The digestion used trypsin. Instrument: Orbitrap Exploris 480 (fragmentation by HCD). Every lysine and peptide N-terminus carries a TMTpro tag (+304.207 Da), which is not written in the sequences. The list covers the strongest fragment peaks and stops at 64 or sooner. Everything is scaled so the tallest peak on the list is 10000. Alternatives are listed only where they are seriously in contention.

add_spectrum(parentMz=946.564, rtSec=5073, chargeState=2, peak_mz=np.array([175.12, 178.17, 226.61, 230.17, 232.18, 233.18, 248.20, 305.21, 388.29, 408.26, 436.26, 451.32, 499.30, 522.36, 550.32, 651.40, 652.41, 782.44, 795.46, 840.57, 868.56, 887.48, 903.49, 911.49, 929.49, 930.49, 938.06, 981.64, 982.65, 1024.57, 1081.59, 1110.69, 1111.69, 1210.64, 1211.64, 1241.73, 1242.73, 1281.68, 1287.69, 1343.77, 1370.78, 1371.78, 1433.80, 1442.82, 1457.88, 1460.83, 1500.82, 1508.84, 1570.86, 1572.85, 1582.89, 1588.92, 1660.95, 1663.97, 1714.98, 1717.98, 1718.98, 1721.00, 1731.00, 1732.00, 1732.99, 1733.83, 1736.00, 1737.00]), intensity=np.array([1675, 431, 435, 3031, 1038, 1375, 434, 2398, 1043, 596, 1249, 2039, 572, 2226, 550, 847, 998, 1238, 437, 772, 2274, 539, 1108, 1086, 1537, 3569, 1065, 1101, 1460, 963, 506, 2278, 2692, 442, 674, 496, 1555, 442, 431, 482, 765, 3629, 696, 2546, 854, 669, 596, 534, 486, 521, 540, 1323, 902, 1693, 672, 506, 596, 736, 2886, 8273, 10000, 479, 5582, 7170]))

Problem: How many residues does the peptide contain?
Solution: Number of residues: 8.

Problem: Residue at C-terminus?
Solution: Lysine, written K.

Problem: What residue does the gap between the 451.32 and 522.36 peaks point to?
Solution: The gap comes to 71.04. The residue that fits is alanine (A), residue mass 71.04.

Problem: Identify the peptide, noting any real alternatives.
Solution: MKLEMEAK, high, 99%

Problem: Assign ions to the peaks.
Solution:
451.32	y1
522.36	y2
651.40	y3
782.44	y4
911.49	y5
1024.57	y6
436.26	b1
868.56	b2
981.64	b3
1110.69	b4
1241.73	b5
1370.78	b6
408.26	a1
840.57	a2
305.21	intact tag
1111.69	b4 M+1

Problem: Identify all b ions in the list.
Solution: b1, b2, b3, b4, b5 and b6.

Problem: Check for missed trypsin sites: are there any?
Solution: The count is 1, after K2.